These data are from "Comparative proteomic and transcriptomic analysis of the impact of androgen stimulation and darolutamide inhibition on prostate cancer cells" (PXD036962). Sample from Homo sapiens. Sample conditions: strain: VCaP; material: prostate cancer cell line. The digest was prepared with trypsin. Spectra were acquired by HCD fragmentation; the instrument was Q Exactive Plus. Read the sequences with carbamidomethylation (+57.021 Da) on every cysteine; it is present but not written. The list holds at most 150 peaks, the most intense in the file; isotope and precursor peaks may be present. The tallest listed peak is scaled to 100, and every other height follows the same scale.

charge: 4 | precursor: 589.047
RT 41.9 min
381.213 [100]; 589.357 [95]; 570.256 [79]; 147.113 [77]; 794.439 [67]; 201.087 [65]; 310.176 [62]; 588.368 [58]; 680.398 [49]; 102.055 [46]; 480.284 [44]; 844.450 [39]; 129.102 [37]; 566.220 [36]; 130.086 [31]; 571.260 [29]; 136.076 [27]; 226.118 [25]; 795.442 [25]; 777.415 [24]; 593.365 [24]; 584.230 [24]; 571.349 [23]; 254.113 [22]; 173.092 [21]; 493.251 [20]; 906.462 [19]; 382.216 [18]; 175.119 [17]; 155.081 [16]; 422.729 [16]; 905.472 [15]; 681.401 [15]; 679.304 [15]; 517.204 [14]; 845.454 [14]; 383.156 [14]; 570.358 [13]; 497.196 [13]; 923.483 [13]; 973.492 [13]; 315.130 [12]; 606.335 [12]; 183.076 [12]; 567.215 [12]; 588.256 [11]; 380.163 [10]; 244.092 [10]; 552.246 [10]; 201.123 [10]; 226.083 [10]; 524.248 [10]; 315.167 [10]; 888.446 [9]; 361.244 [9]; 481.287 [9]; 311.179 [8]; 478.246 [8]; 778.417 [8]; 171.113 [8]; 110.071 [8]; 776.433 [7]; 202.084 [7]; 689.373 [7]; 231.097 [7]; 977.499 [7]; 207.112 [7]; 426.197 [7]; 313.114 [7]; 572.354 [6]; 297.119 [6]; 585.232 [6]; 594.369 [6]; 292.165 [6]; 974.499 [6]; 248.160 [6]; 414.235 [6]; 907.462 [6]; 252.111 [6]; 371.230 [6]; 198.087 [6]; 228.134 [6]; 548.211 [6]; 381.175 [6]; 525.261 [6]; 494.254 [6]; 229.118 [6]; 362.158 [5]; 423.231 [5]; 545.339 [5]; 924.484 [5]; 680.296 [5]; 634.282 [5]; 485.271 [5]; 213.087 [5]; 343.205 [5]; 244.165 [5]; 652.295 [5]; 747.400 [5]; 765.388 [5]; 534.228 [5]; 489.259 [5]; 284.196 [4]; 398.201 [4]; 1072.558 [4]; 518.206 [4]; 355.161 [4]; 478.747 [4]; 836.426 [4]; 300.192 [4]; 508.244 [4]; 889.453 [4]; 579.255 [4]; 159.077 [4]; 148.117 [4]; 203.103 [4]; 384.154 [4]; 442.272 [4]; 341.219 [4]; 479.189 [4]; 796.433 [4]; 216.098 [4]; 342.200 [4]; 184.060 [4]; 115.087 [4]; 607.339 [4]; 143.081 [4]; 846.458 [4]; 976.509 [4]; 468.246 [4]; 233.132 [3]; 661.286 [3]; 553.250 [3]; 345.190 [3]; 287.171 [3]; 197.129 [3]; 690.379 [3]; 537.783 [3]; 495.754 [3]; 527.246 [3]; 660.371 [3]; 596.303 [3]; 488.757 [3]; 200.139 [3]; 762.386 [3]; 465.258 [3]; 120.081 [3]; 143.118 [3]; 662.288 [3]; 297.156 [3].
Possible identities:
- HNQIITEETGSAVEPSDEIKR - strong
Chemical formula: C98H161N29O38 | Bonds covered: 12 of 20 | Source protein: DENN domain-containing protein 4C (DENND4C, Q5VZ89)
Explained peaks: 175.12 is y1, 545.34 is y4, 660.37 is y5, 747.40 is y6, 844.45 is y7, 422.73 is y7++, 973.49 is y8, 1072.56 is y9, 494.25 is y18++++, 252.11 is b2, 380.16 is b3, 493.25 is b4, 606.34 is b5, 836.43 is b7, 200.14 is y3-NH3++, 478.25 is y8-H2O++, 362.16 is b3-H2O, 689.37 is b6-H2O, 345.19 is b6-H2O++, 465.26 is a4, 102.06 is E immonium, 110.07 is H immonium, 423.23 is y7++ M+1, 478.75 is y8-H2O++ M+1, 607.34 is b5 M+1, 690.38 is b6-H2O M+1, 845.45 is y7 M+1, 846.46 is y7 M+2, 974.50 is y8 M+1